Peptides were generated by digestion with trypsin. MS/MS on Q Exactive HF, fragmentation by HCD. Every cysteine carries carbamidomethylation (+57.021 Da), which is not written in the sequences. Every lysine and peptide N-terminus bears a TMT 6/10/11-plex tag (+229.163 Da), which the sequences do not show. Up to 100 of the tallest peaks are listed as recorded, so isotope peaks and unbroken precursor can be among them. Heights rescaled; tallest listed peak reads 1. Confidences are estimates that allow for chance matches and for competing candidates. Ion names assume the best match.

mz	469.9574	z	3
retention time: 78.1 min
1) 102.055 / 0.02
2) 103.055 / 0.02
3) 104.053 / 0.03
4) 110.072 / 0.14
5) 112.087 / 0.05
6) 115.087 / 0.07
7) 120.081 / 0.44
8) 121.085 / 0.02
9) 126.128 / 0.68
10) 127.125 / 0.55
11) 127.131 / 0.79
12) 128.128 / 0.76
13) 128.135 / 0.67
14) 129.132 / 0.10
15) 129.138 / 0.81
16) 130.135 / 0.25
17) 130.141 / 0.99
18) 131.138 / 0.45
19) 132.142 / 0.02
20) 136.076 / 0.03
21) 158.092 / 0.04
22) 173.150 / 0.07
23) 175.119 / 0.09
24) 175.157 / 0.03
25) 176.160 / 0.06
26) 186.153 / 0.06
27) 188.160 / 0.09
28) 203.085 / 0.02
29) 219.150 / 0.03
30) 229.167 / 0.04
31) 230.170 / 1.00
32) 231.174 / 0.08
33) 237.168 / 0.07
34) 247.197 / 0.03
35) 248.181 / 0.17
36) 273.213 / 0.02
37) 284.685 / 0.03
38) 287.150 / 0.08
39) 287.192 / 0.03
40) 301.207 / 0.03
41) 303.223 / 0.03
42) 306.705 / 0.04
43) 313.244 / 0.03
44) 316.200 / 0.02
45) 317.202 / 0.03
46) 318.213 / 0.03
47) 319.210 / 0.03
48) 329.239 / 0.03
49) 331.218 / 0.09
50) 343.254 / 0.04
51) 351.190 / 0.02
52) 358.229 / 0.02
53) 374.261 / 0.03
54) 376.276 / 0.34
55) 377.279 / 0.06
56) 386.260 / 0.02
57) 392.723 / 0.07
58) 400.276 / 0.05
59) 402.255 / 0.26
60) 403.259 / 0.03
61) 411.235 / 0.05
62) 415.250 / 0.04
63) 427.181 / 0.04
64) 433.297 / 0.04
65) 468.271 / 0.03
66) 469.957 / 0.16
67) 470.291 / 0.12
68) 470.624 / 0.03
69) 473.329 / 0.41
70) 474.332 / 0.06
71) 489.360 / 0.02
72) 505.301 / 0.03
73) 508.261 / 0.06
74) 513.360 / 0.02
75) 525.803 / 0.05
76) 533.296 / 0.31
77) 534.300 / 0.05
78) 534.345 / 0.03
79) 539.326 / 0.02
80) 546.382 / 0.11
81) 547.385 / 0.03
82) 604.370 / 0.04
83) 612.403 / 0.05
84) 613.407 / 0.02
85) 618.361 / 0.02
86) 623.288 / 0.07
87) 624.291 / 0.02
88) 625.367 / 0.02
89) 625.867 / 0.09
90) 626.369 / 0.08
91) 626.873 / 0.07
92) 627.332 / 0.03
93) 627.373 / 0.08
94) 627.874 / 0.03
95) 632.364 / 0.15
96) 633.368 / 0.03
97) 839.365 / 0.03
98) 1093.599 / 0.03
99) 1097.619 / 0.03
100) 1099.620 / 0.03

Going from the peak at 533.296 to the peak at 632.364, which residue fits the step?
The gap is 99.068, which matches valine (V), residue mass 99.068.

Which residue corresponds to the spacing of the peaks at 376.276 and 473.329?
Observed 97.053, residue mass 97.053, matched to proline (P).

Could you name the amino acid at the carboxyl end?
Residue: lysine (K).

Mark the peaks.
immonium M = 104.05, immonium R-NH3 = 112.09, immonium F = 120.08, immonium F iso1 = 121.09, tag reporter = 126.13, tag reporter = 127.13, tag reporter = 127.13, tag reporter = 128.13, tag reporter = 128.14, tag reporter = 129.13, tag reporter = 129.14, tag reporter = 130.14, tag reporter = 130.14, tag reporter = 131.14, tag reporter iso1 = 132.14, whole tag = 230.17, whole tag iso1 = 231.17, y2 2+ = 237.17, a1 = 303.22, y3-NH3 2+ = 306.71, b1 = 331.22, a2 = 374.26, y1 = 376.28, y1 iso1 = 377.28, b2 = 402.26, b2 iso1 = 403.26, b6 2+ = 468.27, precursor 3+ = 469.96, precursor 3+ iso1 = 470.29, precursor 3+ iso2 = 470.62, y2 = 473.33, y2 iso1 = 474.33, a3 = 505.30, b3 = 533.30, b3 iso1 = 534.30, y7 2+ = 539.33, a4 = 604.37, y3-NH3 = 612.40, y3-NH3 iso1 = 613.41, b4 = 632.36, b4 iso1 = 633.37

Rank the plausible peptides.
TAMVFRPK
Confidence: 99%

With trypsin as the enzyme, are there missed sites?
No, none.

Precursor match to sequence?
The m/z calculates to 469.9564, so the error is +2.1 ppm.